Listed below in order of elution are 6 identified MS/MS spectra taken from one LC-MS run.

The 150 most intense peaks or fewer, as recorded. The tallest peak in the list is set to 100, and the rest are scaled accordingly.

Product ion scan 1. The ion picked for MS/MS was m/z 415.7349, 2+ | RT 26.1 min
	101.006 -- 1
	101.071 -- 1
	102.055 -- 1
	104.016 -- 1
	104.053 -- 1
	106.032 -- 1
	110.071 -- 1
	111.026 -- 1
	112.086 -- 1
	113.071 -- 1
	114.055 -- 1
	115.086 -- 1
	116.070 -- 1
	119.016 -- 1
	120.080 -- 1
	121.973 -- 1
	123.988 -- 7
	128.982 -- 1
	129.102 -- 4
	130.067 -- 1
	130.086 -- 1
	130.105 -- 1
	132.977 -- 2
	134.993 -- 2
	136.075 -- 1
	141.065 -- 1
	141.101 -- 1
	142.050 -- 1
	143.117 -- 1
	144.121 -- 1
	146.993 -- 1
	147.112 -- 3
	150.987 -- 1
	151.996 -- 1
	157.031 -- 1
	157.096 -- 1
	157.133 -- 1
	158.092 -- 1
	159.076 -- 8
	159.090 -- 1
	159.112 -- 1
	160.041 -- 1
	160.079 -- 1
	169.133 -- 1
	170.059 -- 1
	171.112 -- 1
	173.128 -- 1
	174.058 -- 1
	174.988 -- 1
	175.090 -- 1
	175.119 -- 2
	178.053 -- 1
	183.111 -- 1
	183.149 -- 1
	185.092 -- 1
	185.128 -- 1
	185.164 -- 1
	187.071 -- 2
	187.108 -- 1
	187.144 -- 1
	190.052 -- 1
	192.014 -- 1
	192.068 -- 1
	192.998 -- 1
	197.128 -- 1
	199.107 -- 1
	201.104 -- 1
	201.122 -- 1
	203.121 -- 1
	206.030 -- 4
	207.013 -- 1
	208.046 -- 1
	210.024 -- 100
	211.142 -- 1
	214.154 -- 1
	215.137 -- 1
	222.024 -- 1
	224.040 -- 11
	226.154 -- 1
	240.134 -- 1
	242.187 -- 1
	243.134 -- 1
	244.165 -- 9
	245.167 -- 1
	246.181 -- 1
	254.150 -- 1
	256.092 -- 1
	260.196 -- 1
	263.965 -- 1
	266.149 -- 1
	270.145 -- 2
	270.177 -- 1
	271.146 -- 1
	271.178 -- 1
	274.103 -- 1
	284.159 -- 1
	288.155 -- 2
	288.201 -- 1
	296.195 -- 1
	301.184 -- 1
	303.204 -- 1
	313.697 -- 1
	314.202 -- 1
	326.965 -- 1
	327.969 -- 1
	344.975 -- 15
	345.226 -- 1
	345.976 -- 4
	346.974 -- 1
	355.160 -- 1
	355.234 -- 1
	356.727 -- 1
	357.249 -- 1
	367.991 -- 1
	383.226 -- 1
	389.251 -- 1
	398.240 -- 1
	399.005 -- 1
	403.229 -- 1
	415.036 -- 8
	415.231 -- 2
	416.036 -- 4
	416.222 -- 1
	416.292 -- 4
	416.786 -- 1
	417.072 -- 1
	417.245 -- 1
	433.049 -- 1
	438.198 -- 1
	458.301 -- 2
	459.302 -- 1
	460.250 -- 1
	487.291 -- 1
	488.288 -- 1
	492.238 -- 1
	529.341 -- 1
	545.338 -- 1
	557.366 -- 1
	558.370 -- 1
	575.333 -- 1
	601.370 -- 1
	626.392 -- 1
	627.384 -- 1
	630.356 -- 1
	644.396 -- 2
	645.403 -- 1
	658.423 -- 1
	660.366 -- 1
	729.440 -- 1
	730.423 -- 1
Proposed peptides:
  DASVTIPK, probability 90%
Modifications: none | Molecular formula: C36H63N9O13 | Monoisotopic mass: 829.4545 Da | Bond coverage: 5 of 7 | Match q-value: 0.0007
Ion assignments: 244.165 -> y2+; 159.076 -> a2+; 129.102 -> y1-H2O+; 147.112 -> y1+; 187.071 -> b2+; 644.396 -> y6+; 130.086 -> y1-NH3+; 256.092 -> b3-H2O+; 226.154 -> y2-H2O+; 245.167 -> y2+ M+1; 357.249 -> y3+; 557.366 -> y5+; 313.697 -> y6-H2O++; 274.103 -> b3+; 645.403 -> y6+ M+1; 558.370 -> y5+ M+1; 626.392 -> y6-H2O+; 130.105 -> y1-H2O+ M+1; 270.177 -> y5-H2O++; 314.202 -> y6-H2O++ M+1; 355.160 -> b4-H2O+

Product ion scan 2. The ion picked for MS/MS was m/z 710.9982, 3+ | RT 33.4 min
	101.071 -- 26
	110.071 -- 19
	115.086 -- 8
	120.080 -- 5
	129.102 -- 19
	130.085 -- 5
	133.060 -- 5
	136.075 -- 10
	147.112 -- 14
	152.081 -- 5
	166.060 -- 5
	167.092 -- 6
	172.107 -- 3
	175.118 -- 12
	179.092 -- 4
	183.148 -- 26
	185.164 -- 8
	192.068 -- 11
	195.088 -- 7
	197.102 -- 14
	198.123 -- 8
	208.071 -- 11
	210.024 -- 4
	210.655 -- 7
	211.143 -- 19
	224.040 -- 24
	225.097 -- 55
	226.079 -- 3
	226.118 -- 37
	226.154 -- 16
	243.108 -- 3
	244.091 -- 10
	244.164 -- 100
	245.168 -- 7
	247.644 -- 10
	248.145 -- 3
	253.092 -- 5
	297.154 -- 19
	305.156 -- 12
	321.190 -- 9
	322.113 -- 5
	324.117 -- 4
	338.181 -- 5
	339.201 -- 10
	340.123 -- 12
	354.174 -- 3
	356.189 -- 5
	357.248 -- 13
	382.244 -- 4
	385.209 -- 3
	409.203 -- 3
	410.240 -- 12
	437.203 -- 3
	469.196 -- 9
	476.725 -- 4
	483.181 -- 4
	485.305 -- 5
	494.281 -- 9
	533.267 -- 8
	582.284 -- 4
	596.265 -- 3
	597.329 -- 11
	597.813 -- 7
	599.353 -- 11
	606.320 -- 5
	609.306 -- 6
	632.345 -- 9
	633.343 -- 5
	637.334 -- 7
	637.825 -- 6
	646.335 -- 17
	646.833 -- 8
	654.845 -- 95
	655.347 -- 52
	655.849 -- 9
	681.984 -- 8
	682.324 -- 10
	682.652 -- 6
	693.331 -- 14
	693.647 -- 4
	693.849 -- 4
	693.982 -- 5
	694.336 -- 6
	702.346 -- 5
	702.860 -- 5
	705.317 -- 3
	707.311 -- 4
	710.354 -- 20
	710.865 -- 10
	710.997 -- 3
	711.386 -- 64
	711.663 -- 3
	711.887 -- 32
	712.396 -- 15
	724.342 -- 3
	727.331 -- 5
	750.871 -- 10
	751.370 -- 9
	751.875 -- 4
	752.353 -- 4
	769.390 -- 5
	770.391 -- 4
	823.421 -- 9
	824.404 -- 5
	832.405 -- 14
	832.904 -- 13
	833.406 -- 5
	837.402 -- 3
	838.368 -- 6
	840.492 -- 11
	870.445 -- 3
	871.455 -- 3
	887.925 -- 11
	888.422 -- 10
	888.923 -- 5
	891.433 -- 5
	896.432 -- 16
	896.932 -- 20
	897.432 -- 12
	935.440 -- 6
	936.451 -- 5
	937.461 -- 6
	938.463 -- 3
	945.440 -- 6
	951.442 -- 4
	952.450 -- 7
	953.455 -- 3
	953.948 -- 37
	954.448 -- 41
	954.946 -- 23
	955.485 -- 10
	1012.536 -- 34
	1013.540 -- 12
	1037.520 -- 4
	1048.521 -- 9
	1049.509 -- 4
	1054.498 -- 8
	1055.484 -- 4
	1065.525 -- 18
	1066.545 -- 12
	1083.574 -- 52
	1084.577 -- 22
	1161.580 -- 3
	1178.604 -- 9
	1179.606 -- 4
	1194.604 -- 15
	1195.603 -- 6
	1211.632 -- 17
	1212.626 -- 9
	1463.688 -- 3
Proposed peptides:
  SHDQYNTTIYALDDRYR, probability 99%
Modifications: none | Molecular formula: C92H135N27O32 | Monoisotopic mass: 2129.9766 Da | Bond coverage: 10 of 16 | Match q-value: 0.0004
Ion assignments: 225.097 -> b2+; 954.448 -> y15++ M+1; 953.948 -> y15++; 101.071 -> Imm-Q; 954.946 -> y15++ M+2; 896.932 -> y14++ M+1; 110.071 -> Imm-H; 896.432 -> y14++; 832.405 -> y13++; 197.102 -> a2+; 832.904 -> y13++ M+1; 305.156 -> y4++; 897.432 -> y14++ M+2; 175.118 -> y1+; 340.123 -> b3+; 887.925 -> y14-NH3++; 136.075 -> Imm-Y; 750.871 -> y12++; 888.422 -> y14-NH3++ M+1; 682.324 -> y16+++ M+1; 247.644 -> y3++; 751.370 -> y12++ M+1; 494.281 -> y3+; 681.984 -> y16+++; 1054.498 -> y8-NH3+; 945.440 -> y15-NH3++; 609.306 -> y4+; 338.181 -> y2+; 322.113 -> b3-H2O+; 891.433 -> y7-NH3+; 888.923 -> y14-NH3++ M+2; 833.406 -> y13++ M+2; 693.849 -> y11++; 707.311 -> y5-NH3+; 751.875 -> y12++ M+2; 710.997 -> prec+++; 248.145 -> y3++ M+1; 705.317 -> prec-NH3+++; 226.079 -> b4-NH3++
Probably co-isolated: LPQAGDQLNQLPK/2 at m/z 711.39, with 147.112 -> y1+; 211.143 -> b2+; 244.164 -> y2+; 339.201 -> b3+; 357.248 -> y3+; 410.240 -> b4+; 485.305 -> y4+; 582.284 -> b6+; 823.421 -> b8+; 840.492 -> y7+; 1012.536 -> y9+; 1065.525 -> b10+; 1083.574 -> y10+; 1178.604 -> b11+; 1211.632 -> y11+

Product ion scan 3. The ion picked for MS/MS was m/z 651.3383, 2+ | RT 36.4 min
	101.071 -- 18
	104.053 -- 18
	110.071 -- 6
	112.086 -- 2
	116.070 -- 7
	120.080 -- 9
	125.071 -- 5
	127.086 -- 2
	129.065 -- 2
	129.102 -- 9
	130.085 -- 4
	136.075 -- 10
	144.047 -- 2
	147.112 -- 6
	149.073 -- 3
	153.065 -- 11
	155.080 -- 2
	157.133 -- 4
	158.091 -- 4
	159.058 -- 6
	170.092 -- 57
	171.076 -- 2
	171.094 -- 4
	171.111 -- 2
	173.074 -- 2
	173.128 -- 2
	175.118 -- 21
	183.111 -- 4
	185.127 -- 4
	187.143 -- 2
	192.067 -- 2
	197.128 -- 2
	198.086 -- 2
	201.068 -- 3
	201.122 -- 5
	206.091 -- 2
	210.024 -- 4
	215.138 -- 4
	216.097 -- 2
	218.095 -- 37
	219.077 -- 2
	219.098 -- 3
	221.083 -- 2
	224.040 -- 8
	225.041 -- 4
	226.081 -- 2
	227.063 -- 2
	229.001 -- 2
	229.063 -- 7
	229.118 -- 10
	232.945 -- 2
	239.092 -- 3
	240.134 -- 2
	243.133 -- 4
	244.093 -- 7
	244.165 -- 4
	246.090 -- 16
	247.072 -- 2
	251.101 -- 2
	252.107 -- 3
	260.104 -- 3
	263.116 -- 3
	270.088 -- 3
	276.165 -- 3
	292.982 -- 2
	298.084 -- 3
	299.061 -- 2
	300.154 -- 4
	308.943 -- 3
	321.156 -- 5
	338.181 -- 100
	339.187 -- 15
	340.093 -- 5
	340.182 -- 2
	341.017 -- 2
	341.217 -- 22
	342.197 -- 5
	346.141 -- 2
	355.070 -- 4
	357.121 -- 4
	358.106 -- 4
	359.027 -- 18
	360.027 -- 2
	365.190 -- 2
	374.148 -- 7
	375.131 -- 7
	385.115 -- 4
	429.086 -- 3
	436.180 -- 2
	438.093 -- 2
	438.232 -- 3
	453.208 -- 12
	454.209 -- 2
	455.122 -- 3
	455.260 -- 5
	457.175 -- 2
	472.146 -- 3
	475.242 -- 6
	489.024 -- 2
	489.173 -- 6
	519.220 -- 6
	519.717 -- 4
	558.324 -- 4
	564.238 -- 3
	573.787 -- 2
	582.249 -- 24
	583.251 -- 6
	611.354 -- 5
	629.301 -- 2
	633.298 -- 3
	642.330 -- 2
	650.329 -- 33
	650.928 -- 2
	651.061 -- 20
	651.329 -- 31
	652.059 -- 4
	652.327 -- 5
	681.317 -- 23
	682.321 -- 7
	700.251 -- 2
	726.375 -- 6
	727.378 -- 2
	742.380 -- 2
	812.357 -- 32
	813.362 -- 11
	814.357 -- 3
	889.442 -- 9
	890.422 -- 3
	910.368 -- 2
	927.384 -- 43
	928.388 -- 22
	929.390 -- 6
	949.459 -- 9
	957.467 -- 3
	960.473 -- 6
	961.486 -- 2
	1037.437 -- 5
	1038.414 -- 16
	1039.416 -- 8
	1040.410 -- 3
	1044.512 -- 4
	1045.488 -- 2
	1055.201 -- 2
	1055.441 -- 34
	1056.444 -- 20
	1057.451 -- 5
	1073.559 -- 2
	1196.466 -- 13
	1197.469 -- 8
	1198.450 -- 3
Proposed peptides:
  LDLAYDGVNPPK, probability 90%
Modifications: none | Molecular formula: C59H92N14O19 | Monoisotopic mass: 1300.6663 Da | Bond coverage: 9 of 11 | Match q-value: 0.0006
Ion assignments: 341.217 -> y3+; 229.118 -> b2+; 136.075 -> Imm-Y; 889.442 -> y8+; 129.102 -> y1-H2O+; 960.473 -> y9+; 147.112 -> y1+; 726.375 -> y7+; 201.122 -> a2+; 611.354 -> y6+; 342.197 -> b3+; 455.260 -> y4+; 244.165 -> y2+; 130.085 -> y1-NH3+; 438.232 -> y4-NH3+; 642.330 -> prec-H2O++; 1073.559 -> y10+; 727.378 -> y7+ M+1
Probably co-isolated: NMQDMVEDYR/2 at m/z 650.77, with 175.118 -> y1+; 246.090 -> b2+; 338.181 -> y2+; 374.148 -> b3+; 453.208 -> y3+; 489.173 -> b4+; 582.249 -> y4+; 681.317 -> y5+; 812.357 -> y6+; 927.384 -> y7+; 1055.441 -> y8+

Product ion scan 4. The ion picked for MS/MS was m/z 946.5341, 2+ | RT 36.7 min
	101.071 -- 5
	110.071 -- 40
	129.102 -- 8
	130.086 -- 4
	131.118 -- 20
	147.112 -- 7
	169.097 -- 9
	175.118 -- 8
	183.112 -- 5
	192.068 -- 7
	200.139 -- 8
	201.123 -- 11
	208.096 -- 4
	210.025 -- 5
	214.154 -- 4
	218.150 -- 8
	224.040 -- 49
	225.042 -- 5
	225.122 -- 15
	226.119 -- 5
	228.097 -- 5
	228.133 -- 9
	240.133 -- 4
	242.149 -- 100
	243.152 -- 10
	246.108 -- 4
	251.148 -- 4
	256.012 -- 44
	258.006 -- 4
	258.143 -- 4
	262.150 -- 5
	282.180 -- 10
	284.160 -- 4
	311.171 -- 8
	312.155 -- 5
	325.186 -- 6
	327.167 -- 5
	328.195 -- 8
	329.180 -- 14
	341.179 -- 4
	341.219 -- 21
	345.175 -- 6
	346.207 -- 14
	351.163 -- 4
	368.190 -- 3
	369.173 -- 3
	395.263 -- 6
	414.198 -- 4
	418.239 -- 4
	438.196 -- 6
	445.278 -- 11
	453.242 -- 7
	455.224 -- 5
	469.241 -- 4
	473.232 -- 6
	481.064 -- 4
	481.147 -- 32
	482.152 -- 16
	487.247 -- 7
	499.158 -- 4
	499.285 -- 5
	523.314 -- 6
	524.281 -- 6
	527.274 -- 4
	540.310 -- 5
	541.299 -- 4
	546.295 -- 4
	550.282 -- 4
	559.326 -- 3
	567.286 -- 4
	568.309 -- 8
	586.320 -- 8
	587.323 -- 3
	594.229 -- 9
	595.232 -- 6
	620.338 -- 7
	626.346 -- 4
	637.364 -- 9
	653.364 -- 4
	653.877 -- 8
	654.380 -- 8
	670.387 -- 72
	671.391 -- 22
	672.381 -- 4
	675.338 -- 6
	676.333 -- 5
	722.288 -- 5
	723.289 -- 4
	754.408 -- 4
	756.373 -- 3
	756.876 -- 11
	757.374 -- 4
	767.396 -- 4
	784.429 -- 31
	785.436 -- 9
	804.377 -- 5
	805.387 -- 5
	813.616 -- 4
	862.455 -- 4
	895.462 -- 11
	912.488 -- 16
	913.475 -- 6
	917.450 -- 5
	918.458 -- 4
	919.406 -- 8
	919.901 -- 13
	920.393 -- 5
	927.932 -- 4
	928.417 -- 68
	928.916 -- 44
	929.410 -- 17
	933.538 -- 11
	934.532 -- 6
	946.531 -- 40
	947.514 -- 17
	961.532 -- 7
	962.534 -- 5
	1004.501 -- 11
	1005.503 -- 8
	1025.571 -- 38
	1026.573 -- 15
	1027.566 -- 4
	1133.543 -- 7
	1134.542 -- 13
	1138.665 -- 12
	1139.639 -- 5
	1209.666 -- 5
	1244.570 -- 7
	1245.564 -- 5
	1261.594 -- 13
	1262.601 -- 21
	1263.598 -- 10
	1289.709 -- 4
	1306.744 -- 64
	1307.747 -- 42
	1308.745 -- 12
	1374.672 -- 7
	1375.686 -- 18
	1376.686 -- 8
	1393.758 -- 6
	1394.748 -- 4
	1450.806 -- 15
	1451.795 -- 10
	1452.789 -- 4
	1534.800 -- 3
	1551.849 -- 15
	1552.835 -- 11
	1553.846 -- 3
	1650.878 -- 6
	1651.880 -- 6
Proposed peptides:
  IQVTGSPAILQNPQVQAK, probability 99%
Modifications: none | Molecular formula: C83H142N24O26 | Monoisotopic mass: 1891.0527 Da | Bond coverage: 14 of 17 | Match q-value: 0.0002
Ion assignments: 242.149 -> b2+; 670.387 -> y6+; 1306.744 -> y12+; 1307.747 -> y12+ M+1; 946.531 -> prec++; 1025.571 -> y9+; 784.429 -> y7+; 671.391 -> y6+ M+1; 341.219 -> b3+; 912.488 -> y8+; 1026.573 -> y9+ M+1; 225.122 -> b2-NH3+; 1450.806 -> y14+; 1551.849 -> y15+; 346.207 -> y3+; 329.180 -> y3-NH3+; 1138.665 -> y10+; 1308.745 -> y12+ M+2; 895.462 -> y8-NH3+; 201.123 -> y2-NH3+; 445.278 -> y4+; 243.152 -> b2+ M+1; 282.180 -> internal-PAI; 169.097 -> internal-PA; 637.364 -> internal-PAILQN; 785.436 -> y7+ M+1; 228.133 -> internal-QV; 586.320 -> b6+; 328.195 -> y3-H2O+; 653.877 -> y12++; 218.150 -> y2+; 200.139 -> y2-H2O+; 129.102 -> y1-H2O+; 654.380 -> y12++ M+1; 568.309 -> b6-H2O+; 147.112 -> y1+; 453.242 -> internal-LQNP; 1393.758 -> y13+; 524.281 -> internal-PQVQA; 345.175 -> internal-VTGS; 325.186 -> internal-PQV; 395.263 -> internal-PAIL; 226.119 -> internal-PQ; 499.285 -> b5+; 101.071 -> Imm-Q; 228.097 -> internal-TGS-H2O; 1289.709 -> y12-NH3+; 653.364 -> y6-NH3+; 246.108 -> internal-TGS; 767.396 -> y7-NH3+; 258.143 -> internal-VTG; 214.154 -> a2+; 240.133 -> internal-VTG-H2O; 754.408 -> b8+; 130.086 -> y1-NH3+; 1534.800 -> y15-NH3+; 587.323 -> b6+ M+1

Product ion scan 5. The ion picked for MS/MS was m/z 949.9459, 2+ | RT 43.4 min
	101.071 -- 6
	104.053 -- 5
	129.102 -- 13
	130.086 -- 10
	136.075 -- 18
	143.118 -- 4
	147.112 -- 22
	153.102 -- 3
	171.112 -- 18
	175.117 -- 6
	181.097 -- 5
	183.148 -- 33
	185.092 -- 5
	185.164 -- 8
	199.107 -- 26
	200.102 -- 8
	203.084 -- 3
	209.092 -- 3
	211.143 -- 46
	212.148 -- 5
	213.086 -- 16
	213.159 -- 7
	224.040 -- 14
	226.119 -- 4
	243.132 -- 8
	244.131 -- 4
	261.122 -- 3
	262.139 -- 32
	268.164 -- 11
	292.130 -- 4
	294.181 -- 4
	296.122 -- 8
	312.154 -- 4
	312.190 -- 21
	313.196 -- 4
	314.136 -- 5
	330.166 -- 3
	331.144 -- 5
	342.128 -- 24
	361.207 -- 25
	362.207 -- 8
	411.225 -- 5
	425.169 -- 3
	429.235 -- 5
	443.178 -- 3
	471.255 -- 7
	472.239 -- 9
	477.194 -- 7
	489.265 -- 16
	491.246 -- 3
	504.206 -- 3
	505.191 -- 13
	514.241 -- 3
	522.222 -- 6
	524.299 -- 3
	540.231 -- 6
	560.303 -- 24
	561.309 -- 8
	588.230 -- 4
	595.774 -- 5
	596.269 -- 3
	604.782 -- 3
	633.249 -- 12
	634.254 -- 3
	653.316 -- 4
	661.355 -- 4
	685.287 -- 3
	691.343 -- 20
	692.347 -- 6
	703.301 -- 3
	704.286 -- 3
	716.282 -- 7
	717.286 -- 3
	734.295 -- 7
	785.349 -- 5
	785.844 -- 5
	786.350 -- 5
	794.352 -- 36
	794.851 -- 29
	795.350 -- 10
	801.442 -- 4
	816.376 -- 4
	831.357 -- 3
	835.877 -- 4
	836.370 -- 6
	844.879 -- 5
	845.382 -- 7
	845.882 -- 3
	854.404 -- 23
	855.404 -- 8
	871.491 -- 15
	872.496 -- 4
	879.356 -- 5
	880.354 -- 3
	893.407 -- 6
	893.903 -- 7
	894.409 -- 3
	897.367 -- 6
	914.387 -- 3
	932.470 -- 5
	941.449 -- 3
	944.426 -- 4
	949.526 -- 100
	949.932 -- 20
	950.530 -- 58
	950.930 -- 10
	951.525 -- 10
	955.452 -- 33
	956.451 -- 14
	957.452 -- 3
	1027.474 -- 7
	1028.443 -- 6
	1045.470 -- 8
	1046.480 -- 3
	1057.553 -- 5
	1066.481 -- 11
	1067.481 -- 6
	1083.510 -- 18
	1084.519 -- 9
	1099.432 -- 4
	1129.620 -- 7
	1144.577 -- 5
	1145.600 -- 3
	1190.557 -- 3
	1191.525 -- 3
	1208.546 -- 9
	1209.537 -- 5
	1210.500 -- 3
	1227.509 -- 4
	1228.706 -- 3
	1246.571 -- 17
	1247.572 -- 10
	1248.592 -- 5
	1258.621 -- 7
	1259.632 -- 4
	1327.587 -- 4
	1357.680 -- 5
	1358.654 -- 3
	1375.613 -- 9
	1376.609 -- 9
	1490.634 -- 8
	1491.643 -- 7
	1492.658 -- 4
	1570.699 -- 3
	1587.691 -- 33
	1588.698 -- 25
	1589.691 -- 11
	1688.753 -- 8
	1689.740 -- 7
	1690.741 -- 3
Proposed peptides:
  LPTPDEYQTYMAQVDK, probability 99%
Modifications: none | Molecular formula: C84H127N19O29S | Monoisotopic mass: 1897.8768 Da | Bond coverage: 15 of 15 | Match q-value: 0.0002
Ion assignments: 211.143 -> b2+; 794.352 -> y13++; 955.452 -> y8+; 183.148 -> a2+; 1587.691 -> y13+; 262.139 -> y2+; 794.851 -> y13++ M+1; 199.107 -> internal-PT; 361.207 -> y3+; 1588.698 -> y13+ M+1; 560.303 -> y5+; 342.128 -> internal-PDE; 854.404 -> y7+; 147.112 -> y1+; 312.190 -> b3+; 691.343 -> y6+; 136.075 -> Imm-Y; 171.112 -> internal-PT-CO; 1083.510 -> y9+; 1246.571 -> y10+; 489.265 -> y4+; 213.086 -> internal-PD; 956.451 -> y8+ M+1; 505.191 -> internal-PDEY; 129.102 -> y1-H2O+; 633.249 -> internal-PDEYQ; 1589.691 -> y13+ M+2; 1066.481 -> y9-NH3+; 1247.572 -> y10+ M+1; 130.086 -> y1-NH3+; 795.350 -> y13++ M+2; 1375.613 -> y11+; 1376.609 -> y11+ M+1; 472.239 -> y4-NH3+; 1084.519 -> y9+ M+1; 1208.546 -> b10+; 1688.753 -> y14+; 855.404 -> y7+ M+1; 362.207 -> y3+ M+1; 1045.470 -> b9+; 200.102 -> internal-AQ; 561.309 -> y5+ M+1; 296.122 -> internal-TPD-H2O; 1490.634 -> y12+; 1027.474 -> b9-H2O+; 734.295 -> internal-PDEYQT; 845.382 -> y14++ M+1; 471.255 -> y4-H2O+; 893.903 -> y15++ M+1; 1491.643 -> y12+ M+1; 101.071 -> Imm-Q; 1067.481 -> y9-NH3+ M+1; 540.231 -> internal-PTPDE; 522.222 -> internal-EYQT; 836.370 -> y14-NH3++; 893.407 -> y15++; 1028.443 -> b9-NH3+; 692.347 -> y6+ M+1; 104.053 -> Imm-M; 785.844 -> y13-NH3++; 185.092 -> internal-PD-CO; 314.136 -> internal-TPD; 844.879 -> y14++; 786.350 -> y13-NH3++ M+1; 181.097 -> internal-PT-H2O; 212.148 -> b2+ M+1; 331.144 -> internal-MAQ; 785.349 -> y13-H2O++; 653.316 -> b6+; 292.130 -> internal-YQ; 294.181 -> b3-H2O+; 835.877 -> y14-H2O++; 816.376 -> b7+; 244.131 -> y2-H2O+; 313.196 -> b3+ M+1; 944.426 -> b8+; 1492.658 -> y12+ M+2; 894.409 -> y15++ M+2; 443.178 -> internal-TPDE; 203.084 -> internal-MA; 634.254 -> internal-PDEYQ M+1; 957.452 -> y8+ M+2; 845.882 -> y14++ M+2; 1046.480 -> b9+ M+1; 1191.525 -> b10-NH3+
Probably co-isolated: VIESLVNSGEPLGLEAGSK/2 at m/z 950.01, with 213.159 -> b2+; 429.235 -> b4+; 491.246 -> y5+; 871.491 -> y9+; 1057.553 -> y11+; 1144.577 -> y12+; 1258.621 -> y13+

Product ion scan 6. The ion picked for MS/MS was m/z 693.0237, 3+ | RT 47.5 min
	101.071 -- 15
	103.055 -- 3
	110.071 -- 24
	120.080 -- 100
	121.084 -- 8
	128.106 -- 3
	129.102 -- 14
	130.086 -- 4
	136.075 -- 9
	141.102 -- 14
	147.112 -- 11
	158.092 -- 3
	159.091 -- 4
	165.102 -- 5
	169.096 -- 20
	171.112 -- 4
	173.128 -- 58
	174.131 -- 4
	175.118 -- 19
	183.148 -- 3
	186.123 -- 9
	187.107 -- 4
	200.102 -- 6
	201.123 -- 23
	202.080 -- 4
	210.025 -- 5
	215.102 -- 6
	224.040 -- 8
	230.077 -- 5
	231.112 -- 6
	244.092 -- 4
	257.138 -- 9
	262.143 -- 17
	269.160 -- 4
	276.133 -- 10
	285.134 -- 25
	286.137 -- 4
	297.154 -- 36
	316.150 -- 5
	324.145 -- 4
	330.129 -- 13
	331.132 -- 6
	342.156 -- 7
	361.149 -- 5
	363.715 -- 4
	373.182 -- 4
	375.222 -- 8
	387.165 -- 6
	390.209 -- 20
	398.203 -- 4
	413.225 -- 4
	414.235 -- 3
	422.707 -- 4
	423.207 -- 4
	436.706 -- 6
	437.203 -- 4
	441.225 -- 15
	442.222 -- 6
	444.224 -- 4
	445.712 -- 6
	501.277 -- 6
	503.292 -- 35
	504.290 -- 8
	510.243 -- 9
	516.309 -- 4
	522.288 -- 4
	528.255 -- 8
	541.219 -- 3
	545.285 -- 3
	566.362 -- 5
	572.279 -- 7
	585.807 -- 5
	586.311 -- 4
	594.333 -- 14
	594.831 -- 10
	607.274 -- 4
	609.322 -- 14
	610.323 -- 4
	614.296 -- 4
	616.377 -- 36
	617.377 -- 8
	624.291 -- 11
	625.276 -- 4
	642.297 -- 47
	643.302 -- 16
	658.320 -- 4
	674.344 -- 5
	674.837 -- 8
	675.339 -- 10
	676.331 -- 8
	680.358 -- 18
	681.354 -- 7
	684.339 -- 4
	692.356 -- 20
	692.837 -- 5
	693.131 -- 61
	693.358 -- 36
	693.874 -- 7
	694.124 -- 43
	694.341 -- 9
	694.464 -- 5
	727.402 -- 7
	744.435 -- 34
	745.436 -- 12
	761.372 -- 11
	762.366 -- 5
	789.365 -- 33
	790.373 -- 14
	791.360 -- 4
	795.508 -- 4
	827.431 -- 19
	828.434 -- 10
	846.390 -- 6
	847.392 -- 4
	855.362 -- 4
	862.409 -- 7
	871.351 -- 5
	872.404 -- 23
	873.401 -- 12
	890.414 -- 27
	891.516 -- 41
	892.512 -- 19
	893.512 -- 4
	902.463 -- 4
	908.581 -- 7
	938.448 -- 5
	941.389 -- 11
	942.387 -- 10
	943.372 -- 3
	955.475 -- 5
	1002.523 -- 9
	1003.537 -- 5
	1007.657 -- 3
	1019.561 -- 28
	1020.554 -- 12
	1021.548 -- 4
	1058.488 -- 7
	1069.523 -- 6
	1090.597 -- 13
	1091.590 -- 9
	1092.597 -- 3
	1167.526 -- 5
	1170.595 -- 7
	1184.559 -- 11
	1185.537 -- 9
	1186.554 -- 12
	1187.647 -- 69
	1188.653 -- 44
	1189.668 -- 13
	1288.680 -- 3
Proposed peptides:
  HFGVSNFTPAQFQLLQSR, probability 99%
Modifications: none | Molecular formula: C95H141N27O26 | Monoisotopic mass: 2076.0541 Da | Bond coverage: 15 of 17 | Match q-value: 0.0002
Ion assignments: 120.080 -> Imm-F; 1187.647 -> y10+; 642.297 -> b6+; 1188.653 -> y10+ M+1; 297.154 -> internal-PAQ; 616.377 -> y5+; 503.292 -> y4+; 744.435 -> y6+; 789.365 -> b7+; 1019.561 -> y8+; 890.414 -> b8+; 285.134 -> b2+; 110.071 -> Imm-H; 872.404 -> b8-H2O+; 390.209 -> y3+; 169.096 -> internal-PA; 175.118 -> y1+; 643.302 -> b6+ M+1; 101.071 -> Imm-Q; 441.225 -> b4+; 141.102 -> internal-PA-CO; 790.373 -> b7+ M+1; 594.333 -> y10++; 1090.597 -> y9+; 745.436 -> y6+ M+1; 873.401 -> b8-H2O+ M+1; 1186.554 -> b11+; 761.372 -> a7+; 624.291 -> b6-H2O+; 276.133 -> internal-QF; 594.831 -> y10++ M+1; 257.138 -> a2+; 510.243 -> b5-H2O+; 121.084 -> Imm-F M+1; 528.255 -> b5+; 617.377 -> y5+ M+1; 727.402 -> y6-NH3+; 572.279 -> internal-PAQFQ; 342.156 -> b3+; 436.706 -> b8-H2O++; 445.712 -> b8++; 200.102 -> internal-AQ; 501.277 -> y8-H2O++; 413.225 -> a4+; 363.715 -> y6-H2O++; 625.276 -> b6-NH3+; 324.145 -> b3-H2O+; 202.080 -> internal-SN; 444.224 -> internal-PAQF; 373.182 -> y3-NH3+; 398.203 -> internal-TPAQ; 286.137 -> b2+ M+1; 187.107 -> internal-VS; 158.092 -> y1-NH3+

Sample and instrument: enzyme=trypsin. Analysis was carried out on Q Exactive HF.